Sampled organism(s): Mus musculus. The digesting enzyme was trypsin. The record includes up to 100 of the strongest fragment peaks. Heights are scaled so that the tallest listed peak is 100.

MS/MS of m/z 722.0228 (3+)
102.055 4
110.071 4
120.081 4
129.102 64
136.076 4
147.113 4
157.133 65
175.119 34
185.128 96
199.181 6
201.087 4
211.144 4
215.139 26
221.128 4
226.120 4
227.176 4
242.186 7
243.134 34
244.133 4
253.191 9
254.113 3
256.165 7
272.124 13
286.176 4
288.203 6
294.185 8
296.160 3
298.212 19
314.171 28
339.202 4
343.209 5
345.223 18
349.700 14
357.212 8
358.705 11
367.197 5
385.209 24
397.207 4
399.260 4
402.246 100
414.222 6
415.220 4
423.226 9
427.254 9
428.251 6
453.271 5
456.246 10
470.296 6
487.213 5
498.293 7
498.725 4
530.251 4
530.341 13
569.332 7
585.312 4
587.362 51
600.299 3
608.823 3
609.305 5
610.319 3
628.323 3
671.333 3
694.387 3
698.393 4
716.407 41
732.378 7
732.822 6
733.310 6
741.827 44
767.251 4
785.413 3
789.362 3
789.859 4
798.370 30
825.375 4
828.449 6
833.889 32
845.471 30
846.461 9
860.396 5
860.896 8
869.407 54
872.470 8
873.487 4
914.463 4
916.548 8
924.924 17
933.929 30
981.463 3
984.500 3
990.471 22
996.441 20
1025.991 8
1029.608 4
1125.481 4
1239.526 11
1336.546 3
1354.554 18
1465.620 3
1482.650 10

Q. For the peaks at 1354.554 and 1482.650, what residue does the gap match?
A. The interval measures 128.096 and matches lysine (K), residue mass 128.095.

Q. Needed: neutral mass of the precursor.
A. Taking the proton mass 1.00728 off the m/z and then multiplying by 3 gives 2163.047 Da.

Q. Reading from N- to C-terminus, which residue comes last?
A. Arginine (R).

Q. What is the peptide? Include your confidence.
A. LALEAAIKDNEC[Trioxidation]EEGKGGIR
Confidence in the match: 90%

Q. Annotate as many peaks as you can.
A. immonium E at 102.055; a2 at 157.133; y1 at 175.119; b2 at 185.128; int. EA at 201.087; int. LE-CO at 215.139; int. IK at 242.186; int. LE at 243.134; int. EAA-H2O at 254.113; int. AAI at 256.165; int. EAA at 272.124; y2 at 288.203; y6++ at 294.185; int. ALE-H2O at 296.160; b3 at 298.212; int. ALE at 314.171; y3 at 345.223; y7-H2O++ at 349.700; int. IKD at 357.212; y7++ at 358.705; int. ALEA at 385.209; a4 at 399.260; y4 at 402.246; y8-H2O++ at 414.222; y8++ at 423.226; b4 at 427.254; int. AIKD at 428.251; a5 at 470.296; int. KDNE at 487.213; b5 at 498.293; y9++ at 498.725; y5 at 530.341; b6 at 569.332; y6 at 587.362; y7-H2O at 698.393; y7 at 716.407; y13-H2O++ at 732.822; y13-NH3++ at 733.310; y13++ at 741.827; y14-NH3++ at 789.859; y14++ at 798.370; y15-NH3++ at 825.375; y15++ at 833.889; y16-H2O++ at 860.396; y16-NH3++ at 860.896; y16++ at 869.407; y17-H2O++ at 924.924; y17++ at 933.929; y18-H2O++ at 981.463; y18++ at 990.471; y9 at 996.441; y19++ at 1025.991; y10 at 1125.481; y11 at 1239.526; y12-H2O at 1336.546; y12 at 1354.554; y13-NH3 at 1465.620; y13 at 1482.650

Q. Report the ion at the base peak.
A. Peak at m/z 402.246, assigned y4: the last 4 residues (GGIR), charge 1+.